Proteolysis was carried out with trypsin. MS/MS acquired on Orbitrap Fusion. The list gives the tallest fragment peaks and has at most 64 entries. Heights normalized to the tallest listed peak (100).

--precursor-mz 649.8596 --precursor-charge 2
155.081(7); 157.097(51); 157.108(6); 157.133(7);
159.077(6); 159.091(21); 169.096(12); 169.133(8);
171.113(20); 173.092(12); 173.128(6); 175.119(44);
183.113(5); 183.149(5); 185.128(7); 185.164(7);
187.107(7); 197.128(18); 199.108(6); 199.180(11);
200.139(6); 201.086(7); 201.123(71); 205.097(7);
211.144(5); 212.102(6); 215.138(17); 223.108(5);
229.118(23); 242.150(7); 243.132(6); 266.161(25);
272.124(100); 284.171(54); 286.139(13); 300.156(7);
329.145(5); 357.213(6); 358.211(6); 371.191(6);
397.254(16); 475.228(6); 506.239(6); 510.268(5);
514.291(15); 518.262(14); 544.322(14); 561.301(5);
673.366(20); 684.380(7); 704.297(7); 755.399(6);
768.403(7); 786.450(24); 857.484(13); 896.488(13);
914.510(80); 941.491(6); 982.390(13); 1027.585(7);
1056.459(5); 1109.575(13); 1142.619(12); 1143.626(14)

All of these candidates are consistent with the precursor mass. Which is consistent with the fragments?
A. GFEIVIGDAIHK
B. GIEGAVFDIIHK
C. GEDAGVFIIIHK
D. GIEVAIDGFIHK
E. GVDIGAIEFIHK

E, peptide GVDIGAIEFIHK. Match counts for b and y ions: 3 for A, 4 for B, 2 for C, 6 for D and 12 for E.

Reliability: high
Peak labels:
b2: 157.097
internal-AI-28: 157.133
internal-IG: 171.113
internal-AI: 185.128
internal-DI-28: 201.123
internal-IE-28: 215.138
internal-DI: 229.118
internal-IGA: 242.150
internal-IE: 243.132
y2-18: 266.161
b3: 272.124
y2: 284.171
internal-DIG: 286.139
internal-GAIE: 371.191
y3: 397.254
y4: 544.322
y5: 673.366
b8: 755.399
y6: 786.450
y7: 857.484
y8-18: 896.488
y8: 914.510
y9: 1027.585
y10: 1142.619
y10 isotope: 1143.626